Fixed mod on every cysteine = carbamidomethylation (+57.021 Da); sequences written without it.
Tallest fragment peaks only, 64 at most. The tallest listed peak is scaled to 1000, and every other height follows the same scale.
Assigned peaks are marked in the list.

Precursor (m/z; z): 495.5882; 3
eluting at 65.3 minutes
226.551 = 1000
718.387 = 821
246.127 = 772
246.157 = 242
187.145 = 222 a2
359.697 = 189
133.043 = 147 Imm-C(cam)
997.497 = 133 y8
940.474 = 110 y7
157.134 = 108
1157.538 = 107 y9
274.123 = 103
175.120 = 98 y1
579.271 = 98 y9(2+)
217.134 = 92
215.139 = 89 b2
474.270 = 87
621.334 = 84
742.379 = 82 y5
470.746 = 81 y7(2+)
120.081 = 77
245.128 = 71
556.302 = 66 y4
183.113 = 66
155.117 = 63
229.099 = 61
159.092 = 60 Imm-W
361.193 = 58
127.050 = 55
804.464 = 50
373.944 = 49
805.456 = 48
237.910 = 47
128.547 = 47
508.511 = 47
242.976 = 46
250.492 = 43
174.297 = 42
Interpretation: ITICGPTWMHLR (0.99)
Modified residues: only the fixed ones
Molecular formula: C66H105N19O16S2
Mass error: -0.0 ppm
Matched intensity: 23%
Precursor neutral mass: 1483.743 Da
Stretches of unproven order: I1-T2, P6-T7, M9-L11

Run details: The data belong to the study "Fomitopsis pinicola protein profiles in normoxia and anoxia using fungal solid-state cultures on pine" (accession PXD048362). Sample species: Fomitopsis pinicola. Proteins were proteolysed with trypsin. MS used: Orbitrap Exploris 480.